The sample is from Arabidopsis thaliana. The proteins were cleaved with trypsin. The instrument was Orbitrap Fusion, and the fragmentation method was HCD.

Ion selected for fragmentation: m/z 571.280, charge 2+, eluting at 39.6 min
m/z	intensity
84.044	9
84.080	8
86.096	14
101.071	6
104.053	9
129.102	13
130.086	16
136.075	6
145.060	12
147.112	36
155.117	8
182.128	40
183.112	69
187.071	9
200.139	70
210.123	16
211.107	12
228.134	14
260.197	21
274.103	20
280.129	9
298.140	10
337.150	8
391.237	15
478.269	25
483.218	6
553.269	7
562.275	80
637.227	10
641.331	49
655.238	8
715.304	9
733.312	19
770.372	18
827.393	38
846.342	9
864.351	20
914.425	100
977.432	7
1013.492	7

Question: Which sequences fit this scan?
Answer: QVSGEYSMIK
Reliability: firm

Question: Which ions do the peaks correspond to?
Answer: 914.425 y8 | 562.275 parent-H2O²⁺ | 200.139 a2 | 641.331 y5 | 827.393 y7 | 147.112 y1 | 478.269 y4 | 260.197 y2 | 864.351 b8-H2O | 274.103 SGE internal | 733.312 b7-H2O | 770.372 y6 | 130.086 y1-NH3 | 210.123 b2-H2O | 391.237 y3 | 86.096 immonium L/I | 228.134 b2 | 129.102 y1-H2O | 211.107 b2-NH3 | 145.060 SG internal | 298.140 b3-NH3 | 84.044 immonium E-H2O | 104.053 immonium M | 187.071 GE internal | 84.080 immonium K-NH3 | 1013.492 y9 | 977.432 b9-H2O | 101.071 a1 | 136.075 immonium Y | 483.218 b5-H2O

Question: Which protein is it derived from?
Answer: Delta-aminolevulinic acid dehydratase 1, chloroplastic (HEMB1, Q9SFH9), residues 375 to 384 (shared; other genes: 4).

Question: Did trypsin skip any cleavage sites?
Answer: No missed sites.

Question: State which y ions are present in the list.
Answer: y1, y2, y3, y4, y5, y6, y7, y8 and y9.

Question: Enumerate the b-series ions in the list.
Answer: b2.